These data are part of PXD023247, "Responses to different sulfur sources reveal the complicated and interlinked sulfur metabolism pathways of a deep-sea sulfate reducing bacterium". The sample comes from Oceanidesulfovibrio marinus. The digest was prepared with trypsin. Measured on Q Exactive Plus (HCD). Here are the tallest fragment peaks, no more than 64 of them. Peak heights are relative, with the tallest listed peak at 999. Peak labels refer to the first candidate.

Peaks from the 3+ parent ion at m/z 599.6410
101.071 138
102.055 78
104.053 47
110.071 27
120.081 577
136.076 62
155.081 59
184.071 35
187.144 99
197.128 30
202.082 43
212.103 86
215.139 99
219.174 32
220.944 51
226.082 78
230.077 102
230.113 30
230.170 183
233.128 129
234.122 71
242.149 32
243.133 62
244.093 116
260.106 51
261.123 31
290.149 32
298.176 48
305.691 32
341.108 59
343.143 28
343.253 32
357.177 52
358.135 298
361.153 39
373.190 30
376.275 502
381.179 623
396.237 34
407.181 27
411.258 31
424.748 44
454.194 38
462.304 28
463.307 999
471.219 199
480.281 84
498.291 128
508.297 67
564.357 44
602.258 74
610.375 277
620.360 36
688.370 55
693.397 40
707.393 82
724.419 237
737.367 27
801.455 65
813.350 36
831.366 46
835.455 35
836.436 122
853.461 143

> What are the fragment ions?
  376.275 y1 +K[+229.1629]
  463.307 y2 +S
  610.375 y3 +F
  305.691 y3++
  724.419 y4 +N
  853.461 y5 +E
  230.077 b2 +ND
  358.135 b3 +Q
  471.219 b4 +L
  602.258 b5 +M
  831.366 b7 +QT
  707.393 y4-NH3
  835.455 y5-H2O
  836.436 y5-NH3
  341.108 b3-NH3
  454.194 b4-NH3
  813.350 b7-H2O
  202.082 a2
  187.144 internal-TL-CO
  197.128 internal-TL-H2O
  212.103 internal-QT-H2O
  215.139 internal-TL
  230.113 internal-QT
  242.149 internal-QL
  243.133 internal-LE
  244.093 internal-DQ
  260.106 internal-MQ
  343.143 internal-MQT-H2O
  357.177 internal-DQL
  361.153 internal-MQT
  373.190 internal-QLM
  101.071 imm(Q)
  102.055 imm(E)
  104.053 imm(M)
  120.081 imm(F)
  230.170 intact tag

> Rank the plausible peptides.
NDQLMQTLENFSK[+229.1629] (prob. 99%)